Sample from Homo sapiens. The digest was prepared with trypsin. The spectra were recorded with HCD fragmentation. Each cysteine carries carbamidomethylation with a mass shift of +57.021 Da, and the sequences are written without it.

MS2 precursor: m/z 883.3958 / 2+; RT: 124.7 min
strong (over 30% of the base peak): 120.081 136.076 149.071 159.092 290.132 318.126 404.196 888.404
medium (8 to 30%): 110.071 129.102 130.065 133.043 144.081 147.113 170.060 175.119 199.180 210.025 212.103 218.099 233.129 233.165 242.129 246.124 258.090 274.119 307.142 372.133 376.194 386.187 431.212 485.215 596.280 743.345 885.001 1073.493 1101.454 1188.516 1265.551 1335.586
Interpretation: WMIFN[+0.9840]GGAPNCIPCK
Confidence: 99%
Molecular formula: C78H116N20O21S3; Explained intensity: 64%; Cleavages seen: 8 of 14; From protein: Follistatin (FST, P19883); Protein positions: 78-92; Observed mass: 1764.777 Da; Order not shown by the fragments: W1-M2, G6-A8, P9-I12
Ion assignments: 404.196 y3+; 318.126 b2+; 290.132 a2+; 120.081 imm F; 159.092 imm W; 888.404 y7+; 129.102 y1-H2O+; 372.133 PNC internal; 1188.516 y11+; 431.212 b3+; 307.142 y2+; 485.215 PNCI internal; 258.090 PC internal; 147.113 y1+; 133.043 imm C(cam); 1073.493 y10+; 386.187 y3-H2O+; 1335.586 y12+; 212.103 PN internal